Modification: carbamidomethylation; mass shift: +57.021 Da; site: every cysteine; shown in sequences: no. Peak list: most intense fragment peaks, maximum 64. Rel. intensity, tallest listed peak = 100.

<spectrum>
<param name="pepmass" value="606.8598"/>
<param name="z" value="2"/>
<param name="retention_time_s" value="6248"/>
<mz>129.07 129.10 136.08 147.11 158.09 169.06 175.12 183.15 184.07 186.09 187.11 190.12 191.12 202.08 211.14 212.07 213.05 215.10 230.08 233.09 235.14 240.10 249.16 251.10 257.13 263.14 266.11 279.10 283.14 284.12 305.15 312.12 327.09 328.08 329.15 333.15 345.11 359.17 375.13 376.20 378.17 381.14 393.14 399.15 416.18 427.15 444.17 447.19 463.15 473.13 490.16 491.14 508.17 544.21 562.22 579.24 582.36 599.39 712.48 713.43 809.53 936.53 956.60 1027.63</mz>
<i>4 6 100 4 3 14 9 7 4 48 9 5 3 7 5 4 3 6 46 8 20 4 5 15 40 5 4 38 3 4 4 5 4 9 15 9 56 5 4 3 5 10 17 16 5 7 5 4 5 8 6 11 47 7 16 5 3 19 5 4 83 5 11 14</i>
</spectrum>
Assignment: GQAFPLPTILR - 0.99
Formula: C57H93N15O14 | Error: +2.0 ppm | Share of listed intensity explained: 29% | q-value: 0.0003 | Measured neutral mass: 1211.705 Da
Fragment matches: 158.09 (a2) | 169.06 (b2-NH3) | 175.12 (y1) | 186.09 (b2) | 240.10 (b3-NH3) | 257.13 (b3) | 582.36 (y5-NH3) | 599.39 (y5) | 712.48 (y6) | 809.53 (y7) | 956.60 (y8) | 1027.63 (y9)

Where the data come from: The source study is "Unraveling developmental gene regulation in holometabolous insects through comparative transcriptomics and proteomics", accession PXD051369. This sample is of Bombyx mori origin. Sample conditions: material: whole animal; time: pupa, day 3 post-pupation; stage: pupa. Protease for the digest: trypsin. Instrument: Orbitrap Exploris 480 (fragmentation by HCD).